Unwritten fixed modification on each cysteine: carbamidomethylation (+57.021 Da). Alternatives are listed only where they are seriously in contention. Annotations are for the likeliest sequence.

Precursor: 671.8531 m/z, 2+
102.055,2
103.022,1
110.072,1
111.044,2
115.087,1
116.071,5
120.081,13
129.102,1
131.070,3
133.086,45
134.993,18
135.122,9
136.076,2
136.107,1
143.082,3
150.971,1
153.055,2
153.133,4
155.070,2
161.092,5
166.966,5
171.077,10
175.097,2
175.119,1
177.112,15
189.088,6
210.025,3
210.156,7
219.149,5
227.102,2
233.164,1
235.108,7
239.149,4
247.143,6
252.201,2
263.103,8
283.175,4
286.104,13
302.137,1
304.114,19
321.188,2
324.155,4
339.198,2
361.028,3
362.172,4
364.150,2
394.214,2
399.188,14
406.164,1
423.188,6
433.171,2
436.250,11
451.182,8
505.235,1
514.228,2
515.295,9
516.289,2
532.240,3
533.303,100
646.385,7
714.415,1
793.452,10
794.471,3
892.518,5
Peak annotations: 153.133 is y1, 210.156 is y2, 339.198 is y3, 436.250 is y4, 533.303 is y5, 646.385 is y6, 793.452 is y7, 892.518 is y8, 189.088 is b2, 304.114 is b3, 451.182 is b4, 135.122 is y1-H2O, 136.107 is y1-NH3, 321.188 is y3-H2O, 515.295 is y5-H2O, 171.077 is b2-H2O, 286.104 is b3-H2O, 433.171 is b4-H2O, 532.240 is b5-H2O, 161.092 is a2, 423.188 is a4, 219.149 is int FV-CO, 227.102 is int PE, 235.108 is int DF-CO, 247.143 is int FV, 263.103 is int DF, 324.155 is int PPE, 362.172 is int DFV, 364.150 is int TDF, 394.214 is int FVF, 102.055 is E immonium, 120.081 is F immonium
Assignment: STDFVFIPPEGK[Label:13C(6)]
Certainty: high, 99%
Next best: -
Formula: C57[13C]6H93N13O19
Share of listed intensity explained: 65%
Cleavages seen: 10 of 11
From protein: Telomere-associated protein RIF1 (Rif1, Q6PR54)
Position in protein: 1043-1054
Taxon: Mus musculus
Order not fixed by the main ion series: S1-T2

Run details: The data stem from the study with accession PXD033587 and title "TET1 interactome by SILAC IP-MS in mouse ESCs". Origin (species): Mus musculus. Recorded for this sample: material: embryonic stem cells; silac mix: Tet1 FLAG IP (light) vs empty vector IP (heavy). Digestion enzyme: trypsin. The measurements used LTQ Orbitrap Velos as the mass spectrometer and HCD for fragmentation.